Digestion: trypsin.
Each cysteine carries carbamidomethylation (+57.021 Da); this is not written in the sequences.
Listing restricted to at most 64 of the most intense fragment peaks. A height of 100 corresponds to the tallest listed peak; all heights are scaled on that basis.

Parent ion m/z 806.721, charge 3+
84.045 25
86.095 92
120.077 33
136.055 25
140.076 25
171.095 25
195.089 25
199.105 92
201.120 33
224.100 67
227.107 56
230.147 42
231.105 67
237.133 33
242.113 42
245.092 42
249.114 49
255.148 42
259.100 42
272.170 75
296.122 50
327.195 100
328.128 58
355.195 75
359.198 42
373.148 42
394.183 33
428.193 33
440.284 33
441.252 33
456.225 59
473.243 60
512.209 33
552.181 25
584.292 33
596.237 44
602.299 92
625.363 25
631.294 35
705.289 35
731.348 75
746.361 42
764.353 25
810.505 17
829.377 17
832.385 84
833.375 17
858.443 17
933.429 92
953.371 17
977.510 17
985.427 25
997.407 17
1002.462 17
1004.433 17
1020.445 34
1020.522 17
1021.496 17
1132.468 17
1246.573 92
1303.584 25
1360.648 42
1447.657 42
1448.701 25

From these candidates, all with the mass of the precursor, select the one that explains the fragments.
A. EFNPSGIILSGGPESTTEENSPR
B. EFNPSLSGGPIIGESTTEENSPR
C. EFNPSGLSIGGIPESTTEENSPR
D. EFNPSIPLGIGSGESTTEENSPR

Candidate A. Matching the b and y ions to the spectrum gives 14 for A, 9 for B, 11 for C and 9 for D.

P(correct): 0.99
Peak annotations:
* 272.170 = y2
* 359.198 = y3
* 473.243 = y4
* 237.133 = y4++
* 602.299 = y5
* 731.348 = y6
* 832.385 = y7
* 933.429 = y8
* 1020.445 = y9
* 1246.573 = y11
* 1303.584 = y12
* 1360.648 = y13
* 1447.657 = y14
* 858.443 = b8
* 255.148 = y2-NH3
* 171.095 = y3-H2O++
* 456.225 = y4-NH3
* 584.292 = y5-H2O
* 1002.462 = y9-H2O
* 1132.468 = y10-NH3
* 259.100 = b2-H2O
* 373.148 = b3-H2O
* 249.114 = a2
* 199.105 = PE-CO internal
* 224.100 = PSG-H2O internal
* 227.107 = PE internal
* 242.113 = PSG internal
* 355.195 = PSGI internal
* 84.045 = imm(E-H2O)
* 86.095 = imm(L/I)
* 833.375 = y7 iso1